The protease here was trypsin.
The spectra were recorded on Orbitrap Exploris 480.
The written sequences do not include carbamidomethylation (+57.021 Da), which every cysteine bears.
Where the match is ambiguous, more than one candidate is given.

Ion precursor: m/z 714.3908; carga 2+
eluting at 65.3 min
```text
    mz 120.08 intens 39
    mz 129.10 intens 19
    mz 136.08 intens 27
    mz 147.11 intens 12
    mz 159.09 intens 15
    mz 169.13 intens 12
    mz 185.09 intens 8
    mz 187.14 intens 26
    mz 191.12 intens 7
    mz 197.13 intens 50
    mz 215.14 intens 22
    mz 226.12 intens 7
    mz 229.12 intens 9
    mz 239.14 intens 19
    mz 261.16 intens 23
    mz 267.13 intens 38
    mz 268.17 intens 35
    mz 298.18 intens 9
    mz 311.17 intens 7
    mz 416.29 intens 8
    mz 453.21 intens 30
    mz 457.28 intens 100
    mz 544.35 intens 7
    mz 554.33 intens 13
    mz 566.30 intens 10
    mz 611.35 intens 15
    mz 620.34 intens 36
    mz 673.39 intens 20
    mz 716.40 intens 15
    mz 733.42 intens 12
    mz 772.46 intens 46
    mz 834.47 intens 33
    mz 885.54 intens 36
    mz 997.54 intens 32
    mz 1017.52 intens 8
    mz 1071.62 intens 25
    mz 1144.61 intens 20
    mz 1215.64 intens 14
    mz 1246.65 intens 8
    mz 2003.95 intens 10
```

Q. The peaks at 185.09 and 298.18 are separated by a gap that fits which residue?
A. The gap amounts to 113.09; the matching residue is leucine or isoleucine (L/I) at residue mass 113.08.

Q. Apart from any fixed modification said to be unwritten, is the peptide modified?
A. None.

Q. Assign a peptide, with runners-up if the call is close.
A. SPIICFVGPPGVGK [98%]

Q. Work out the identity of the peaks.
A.
F immonium	120.08
y1-H2O	129.10
y1	147.11
b2	185.09
b3	298.18
PGVG internal	311.17
y5	457.28
y6	554.33
y7	611.35
y10	1017.52

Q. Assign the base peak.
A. The ion y5 gives the peak at m/z 457.28; it corresponds to the last 5 residues (PGVGK), charge 1+.

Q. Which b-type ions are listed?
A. b2 and b3.

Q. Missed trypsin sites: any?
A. It has none.

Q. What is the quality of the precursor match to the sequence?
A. The computed m/z is 714.3894; the error is therefore +2.0 ppm.